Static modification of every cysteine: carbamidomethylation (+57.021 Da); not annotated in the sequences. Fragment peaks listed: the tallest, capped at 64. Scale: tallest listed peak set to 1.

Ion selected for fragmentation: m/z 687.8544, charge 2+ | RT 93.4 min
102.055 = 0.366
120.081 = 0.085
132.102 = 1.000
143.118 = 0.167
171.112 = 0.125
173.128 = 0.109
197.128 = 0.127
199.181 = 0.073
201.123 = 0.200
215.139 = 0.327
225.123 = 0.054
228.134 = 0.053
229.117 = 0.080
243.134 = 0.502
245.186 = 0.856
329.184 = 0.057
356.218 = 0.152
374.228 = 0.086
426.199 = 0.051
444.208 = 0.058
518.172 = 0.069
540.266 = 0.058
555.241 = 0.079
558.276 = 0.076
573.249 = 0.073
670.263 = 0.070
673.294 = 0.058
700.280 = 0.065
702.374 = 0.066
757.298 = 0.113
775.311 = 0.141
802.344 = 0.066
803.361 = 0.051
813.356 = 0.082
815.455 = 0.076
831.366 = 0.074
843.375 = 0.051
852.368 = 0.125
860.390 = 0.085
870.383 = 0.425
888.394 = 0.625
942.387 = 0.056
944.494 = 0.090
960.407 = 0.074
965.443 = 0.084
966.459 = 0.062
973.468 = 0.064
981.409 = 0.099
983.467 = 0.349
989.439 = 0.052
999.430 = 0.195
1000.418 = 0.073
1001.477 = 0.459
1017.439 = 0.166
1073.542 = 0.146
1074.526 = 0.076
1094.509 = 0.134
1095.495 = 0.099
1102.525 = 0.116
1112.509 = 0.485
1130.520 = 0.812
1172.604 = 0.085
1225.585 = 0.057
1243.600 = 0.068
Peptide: GLGTDEDSLIEII (99%)
Elemental formula: C59H99N13O24 | Theoretical neutral mass: 1373.6926 Da | Precursor mass error: +1.2 ppm | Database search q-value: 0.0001 | Cleavage: one end was not made by the enzyme | Order not fixed by the main ion series: G1-L2, D7-S8
Ion assignments:
102.055 = 0.366 (imm. E)
120.081 = 0.085 (none)
132.102 = 1.000 (y1)
143.118 = 0.167 (a2)
171.112 = 0.125 (b2)
173.128 = 0.109 (internal SL-CO)
197.128 = 0.127 (none)
199.181 = 0.073 (none)
201.123 = 0.200 (internal SL)
215.139 = 0.327 (internal IE-CO)
225.123 = 0.054 (internal IE-H2O)
228.134 = 0.053 (b3)
229.117 = 0.080 (none)
243.134 = 0.502 (internal IE)
245.186 = 0.856 (y2)
329.184 = 0.057 (b4)
356.218 = 0.152 (y3-H2O)
374.228 = 0.086 (y3)
426.199 = 0.051 (b5-H2O)
444.208 = 0.058 (b5)
518.172 = 0.069 (none)
540.266 = 0.058 (none)
555.241 = 0.079 (b6-H2O)
558.276 = 0.076 (none)
573.249 = 0.073 (b6)
670.263 = 0.070 (b7-H2O)
673.294 = 0.058 (none)
700.280 = 0.065 (none)
702.374 = 0.066 (none)
757.298 = 0.113 (b8-H2O)
775.311 = 0.141 (b8)
802.344 = 0.066 (none)
803.361 = 0.051 (none)
813.356 = 0.082 (none)
815.455 = 0.076 (none)
831.366 = 0.074 (none)
843.375 = 0.051 (none)
852.368 = 0.125 (none)
860.390 = 0.085 (none)
870.383 = 0.425 (b9-H2O)
888.394 = 0.625 (b9)
942.387 = 0.056 (none)
944.494 = 0.090 (none)
960.407 = 0.074 (none)
965.443 = 0.084 (none)
966.459 = 0.062 (none)
973.468 = 0.064 (none)
981.409 = 0.099 (none)
983.467 = 0.349 (b10-H2O)
989.439 = 0.052 (none)
999.430 = 0.195 (none)
1000.418 = 0.073 (none)
1001.477 = 0.459 (b10)
1017.439 = 0.166 (none)
1073.542 = 0.146 (none)
1074.526 = 0.076 (none)
1094.509 = 0.134 (none)
1095.495 = 0.099 (none)
1102.525 = 0.116 (a11)
1112.509 = 0.485 (b11-H2O)
1130.520 = 0.812 (b11)
1172.604 = 0.085 (none)
1225.585 = 0.057 (b12-H2O)
1243.600 = 0.068 (b12)

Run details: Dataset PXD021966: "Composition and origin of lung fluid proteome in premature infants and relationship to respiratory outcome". Source organism: Homo sapiens. Global proteomics of tracheal aspirate and plasma from intubated extremely premature infants with lung injury, to find the composition and origin of lung fluid proteins and candidate biomarkers of later respiratory outcome. This deposit contains tracheal aspirate and plasma runs from different infants. Sample conditions: material: tracheal aspirate; clinical group: intubated premature infant with lung injury. Proteins were digested with trypsin. MS2 spectra: HCD, acquired on Q Exactive.